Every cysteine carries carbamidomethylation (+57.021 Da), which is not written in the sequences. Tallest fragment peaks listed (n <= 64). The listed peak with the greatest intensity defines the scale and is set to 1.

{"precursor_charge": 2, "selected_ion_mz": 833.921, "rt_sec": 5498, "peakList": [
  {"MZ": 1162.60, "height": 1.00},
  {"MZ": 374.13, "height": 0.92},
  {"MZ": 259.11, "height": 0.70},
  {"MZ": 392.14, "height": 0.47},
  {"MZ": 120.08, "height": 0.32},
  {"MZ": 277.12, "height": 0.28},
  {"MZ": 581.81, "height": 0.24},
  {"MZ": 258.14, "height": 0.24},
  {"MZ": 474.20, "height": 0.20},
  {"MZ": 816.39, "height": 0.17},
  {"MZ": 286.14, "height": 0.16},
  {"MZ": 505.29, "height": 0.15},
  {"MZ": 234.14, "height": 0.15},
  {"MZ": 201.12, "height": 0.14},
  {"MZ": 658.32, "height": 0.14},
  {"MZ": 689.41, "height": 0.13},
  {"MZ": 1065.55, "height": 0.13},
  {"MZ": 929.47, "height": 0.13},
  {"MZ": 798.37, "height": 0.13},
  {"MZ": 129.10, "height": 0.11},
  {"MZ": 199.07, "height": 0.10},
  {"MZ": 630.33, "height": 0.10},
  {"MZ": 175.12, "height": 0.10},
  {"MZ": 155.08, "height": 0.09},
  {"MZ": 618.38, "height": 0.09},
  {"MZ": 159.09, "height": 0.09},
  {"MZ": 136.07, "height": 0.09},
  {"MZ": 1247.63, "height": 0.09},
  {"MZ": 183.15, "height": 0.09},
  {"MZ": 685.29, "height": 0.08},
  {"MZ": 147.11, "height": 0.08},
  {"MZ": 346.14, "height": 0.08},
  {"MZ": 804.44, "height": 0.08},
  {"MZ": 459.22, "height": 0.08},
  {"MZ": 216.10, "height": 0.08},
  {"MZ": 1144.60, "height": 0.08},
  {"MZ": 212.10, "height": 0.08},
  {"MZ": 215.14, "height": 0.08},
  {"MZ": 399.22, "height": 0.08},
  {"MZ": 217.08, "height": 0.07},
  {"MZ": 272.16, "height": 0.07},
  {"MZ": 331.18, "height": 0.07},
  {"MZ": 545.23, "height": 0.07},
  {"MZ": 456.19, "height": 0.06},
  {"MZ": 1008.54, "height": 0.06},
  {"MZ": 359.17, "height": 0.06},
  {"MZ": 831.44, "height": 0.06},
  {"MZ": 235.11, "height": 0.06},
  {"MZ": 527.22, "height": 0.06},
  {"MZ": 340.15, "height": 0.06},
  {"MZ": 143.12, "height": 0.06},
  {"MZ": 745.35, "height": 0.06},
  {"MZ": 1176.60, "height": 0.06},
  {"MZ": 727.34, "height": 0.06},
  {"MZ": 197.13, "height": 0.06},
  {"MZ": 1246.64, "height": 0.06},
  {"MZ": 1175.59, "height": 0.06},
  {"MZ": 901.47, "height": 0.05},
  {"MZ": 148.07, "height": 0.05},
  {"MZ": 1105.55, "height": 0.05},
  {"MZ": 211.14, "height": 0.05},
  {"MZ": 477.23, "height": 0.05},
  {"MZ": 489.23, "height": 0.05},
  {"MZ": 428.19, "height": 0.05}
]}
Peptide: [+27.9949]-FTDIPGGFDALSAISK [80%]; or FT[+27.9949]DIPGGFDALSAISK [10%]
The doubt is over which residue is modified.
Source protein: Uncharacterized protein (PTTT1_LOCUS15334, A0A8J9T9Z0)
Organism: Phaeodactylum tricornutum
Observed mass: 1665.827 Da
Assignments for the first candidate: 147.11 (y1) | 234.14 (y2) | 505.29 (y5) | 618.38 (y6) | 689.41 (y7) | 804.44 (y8) | 1008.54 (y10) | 1065.55 (y11) | 1162.60 (y12) | 581.81 (y12 2+) | 277.12 (b2) | 392.14 (b3) | 129.10 (y1-H2O) | 1144.60 (y12-H2O) | 259.11 (b2-H2O) | 374.13 (b3-H2O) | 148.07 (a1) | 155.08 (internal PG) | 183.15 (internal IP-CO) | 199.07 (internal TD-H2O) | 201.12 (internal LS) | 211.14 (internal IP) | 212.10 (internal PGG) | 217.08 (internal TD) | 272.16 (internal ALS) | 359.17 (internal PGGF) | 474.20 (internal PGGFD) | 545.23 (internal PGGFDA) | 120.08 (F immonium)

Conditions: The sample material stems from Phaeodactylum tricornutum. The study follows the in vivo localisation of fluorescently tagged iron starvation induced proteins in the diatom Phaeodactylum tricornutum under different iron sources and iron status. A global proteomic analysis compared iron-deficient cells with iron-deficient cells exposed to the siderophore-analogue gallium-desferrichrome (Ga(III)-DFCH) to identify cellular responses to siderophores. Sample conditions: material: cells. Digestion: trypsin. Recorded on Q Exactive Plus.